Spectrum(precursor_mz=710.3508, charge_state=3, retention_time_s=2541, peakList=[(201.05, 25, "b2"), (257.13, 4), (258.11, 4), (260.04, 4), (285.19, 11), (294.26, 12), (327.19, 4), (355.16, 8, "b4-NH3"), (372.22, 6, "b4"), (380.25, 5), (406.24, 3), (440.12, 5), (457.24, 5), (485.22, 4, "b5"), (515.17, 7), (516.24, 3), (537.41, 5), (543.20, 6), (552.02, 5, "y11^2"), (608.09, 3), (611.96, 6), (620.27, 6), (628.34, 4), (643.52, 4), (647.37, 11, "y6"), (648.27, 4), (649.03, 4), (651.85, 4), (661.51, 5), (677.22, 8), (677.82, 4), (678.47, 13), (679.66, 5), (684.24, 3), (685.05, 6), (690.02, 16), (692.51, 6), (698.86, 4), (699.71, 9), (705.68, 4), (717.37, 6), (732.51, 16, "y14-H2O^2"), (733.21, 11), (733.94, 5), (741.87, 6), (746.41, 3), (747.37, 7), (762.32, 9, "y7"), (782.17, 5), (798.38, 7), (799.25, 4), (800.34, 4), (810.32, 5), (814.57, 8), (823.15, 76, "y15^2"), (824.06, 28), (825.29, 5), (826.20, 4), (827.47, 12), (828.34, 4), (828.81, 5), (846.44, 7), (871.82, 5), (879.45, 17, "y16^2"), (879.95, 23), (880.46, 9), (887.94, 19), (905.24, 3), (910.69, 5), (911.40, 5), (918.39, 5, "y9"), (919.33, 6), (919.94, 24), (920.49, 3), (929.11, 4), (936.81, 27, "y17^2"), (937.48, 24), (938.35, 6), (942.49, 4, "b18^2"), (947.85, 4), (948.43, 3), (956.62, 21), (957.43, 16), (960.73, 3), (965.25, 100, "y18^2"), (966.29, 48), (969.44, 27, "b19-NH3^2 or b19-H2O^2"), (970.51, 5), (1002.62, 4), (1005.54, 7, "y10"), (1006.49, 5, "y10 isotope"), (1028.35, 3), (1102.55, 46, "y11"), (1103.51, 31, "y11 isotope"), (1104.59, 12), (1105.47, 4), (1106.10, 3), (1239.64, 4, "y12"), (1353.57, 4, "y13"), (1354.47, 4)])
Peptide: SLGNIYQNHPSGVDSSNIAR
Assignment confidence: secure
Modified residues: none
Chemical formula: C89H141N29O32
Bonds covered: 12 of 19
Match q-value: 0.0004
Neutral mass: 2128.031 Da
Specificity: one end was not made by the enzyme
Residues whose order the peaks leave open: S1-L2, Y6-Q7, G12-V13, S15-I18, A19-R20

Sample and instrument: Material from Arabidopsis thaliana was analysed. Experimental condition: genotype: DCS6 overexpression (YFP tag); treatment: immunoprecipitation bait DCS6 (YFP tag). Digestion was done with trypsin. Setup: Orbitrap Fusion, HCD. Fragment tolerance: 0.5 m/z.